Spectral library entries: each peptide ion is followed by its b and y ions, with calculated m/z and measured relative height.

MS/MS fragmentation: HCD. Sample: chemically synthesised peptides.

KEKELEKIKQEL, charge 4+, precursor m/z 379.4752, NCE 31
	132.102(100) = y1
	258.145(49) = b2
	443.256(12) = b7^2
	499.798(17) = b8^2
	517.298(28) = y4
	628.366(30) = b5
	757.409(35) = b6

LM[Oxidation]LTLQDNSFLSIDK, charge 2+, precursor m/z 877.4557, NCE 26
	147.113(7) = y1
	261.127(100) = b2
	262.140(32) = y2
	374.211(42) = b3
	375.224(16) = y3
	462.256(43) = y4
	475.258(33) = b4
	575.340(16) = y5
	583.788(1) = y10^2
	588.343(15) = b5
	640.330(5) = y11^2
	690.854(1) = y12^2
	716.401(9) = b6
	722.408(8) = y6
	747.396(12) = y13^2
	809.440(12) = y7
	820.914(10) = y14^2
	831.428(12) = b7
	923.483(20) = y8
	1032.503(2) = b9
	1038.510(57) = y9
	1166.569(75) = y10
	1179.571(2) = b10
	1279.653(53) = y11
	1292.656(6) = b11
	1380.701(50) = y12
	1493.785(47) = y13

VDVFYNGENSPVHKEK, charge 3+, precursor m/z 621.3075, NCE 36
	147.113(13) = y1
	215.103(100) = b2
	276.155(21) = y2
	314.171(23) = b3
	369.219(3) = y6^2
	404.250(31) = y3
	541.309(47) = y4
	562.788(22) = y10^2
	619.810(44) = y11^2
	701.341(29) = y12^2
	737.430(51) = y6
	774.876(31) = y13^2
	824.462(23) = y7
	881.923(5) = y15^2
	938.505(31) = y8
	1067.548(12) = y9
	1124.569(38) = y10
	1238.612(30) = y11
	1401.676(11) = y12

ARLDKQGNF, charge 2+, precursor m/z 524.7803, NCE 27
	166.086(46) = y1
	228.146(14) = b2
	280.129(24) = y2
	337.151(15) = y3
	341.230(7) = b3
	356.709(15) = b6^2
	385.219(23) = b7^2
	411.211(26) = y7^2
	442.241(100) = b8^2
	456.257(79) = b4
	465.209(17) = y4
	584.352(52) = b5
	593.304(15) = y5
	708.331(10) = y6
	712.410(56) = b6
	769.432(45) = b7
	821.415(19) = y7
	883.474(22) = b8

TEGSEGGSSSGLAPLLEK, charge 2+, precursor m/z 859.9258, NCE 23
	147.113(8) = y1
	231.098(15) = b2
	276.155(21) = y2
	288.119(6) = b3
	375.151(11) = b4
	389.239(17) = y3
	502.324(2) = y4
	504.194(18) = b5
	561.215(5) = b6
	599.376(100) = y5
	618.237(4) = b7
	670.413(37) = y6
	672.854(5) = y14^2
	705.269(9) = b8
	716.370(7) = y15^2
	744.881(49) = y16^2
	783.497(6) = y7
	792.301(7) = b9
	809.402(5) = y17^2
	840.519(25) = y8
	879.333(6) = b10
	927.551(20) = y9
	1014.583(27) = y10
	1049.438(16) = b12
	1101.615(15) = y11
	1120.475(33) = b13
	1158.636(18) = y12
	1215.658(43) = y13
	1330.612(6) = b15
	1344.701(12) = y14
	1488.754(7) = y16
	1572.739(1) = b17

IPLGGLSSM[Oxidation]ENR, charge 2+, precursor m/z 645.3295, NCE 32
	175.119(2) = y1
	211.144(40) = b2
	289.162(7) = y2
	324.228(5) = b3
	370.156(1) = y6^2
	381.250(4) = b4
	418.204(2) = y3
	426.698(1) = y7^2
	438.271(9) = b5
	455.208(1) = y8^2
	483.719(1) = y9^2
	540.261(4) = y10^2
	551.355(2) = b6
	565.240(2) = y4
	588.788(100) = y11^2
	638.387(1) = b7
	652.272(7) = y5
	739.304(22) = y6
	852.388(6) = y7
	872.455(1) = b9
	909.409(12) = y8
	966.431(64) = y9
	1001.497(1) = b10
	1079.515(32) = y10
	1176.568(8) = y11

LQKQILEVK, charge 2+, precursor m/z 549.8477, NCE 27
	147.113(21) = y1
	242.150(60) = b2
	246.181(42) = y2
	370.245(6) = b3
	375.224(10) = y3
	427.261(3) = b7^2
	429.276(32) = y7^2
	476.795(2) = b8^2
	488.308(14) = y4
	493.306(24) = y8^2
	498.303(10) = b4
	601.392(15) = y5
	611.388(7) = b5
	724.472(5) = b6
	729.451(38) = y6
	853.514(17) = b7
	857.545(100) = y7
	952.583(9) = b8
	985.604(4) = y8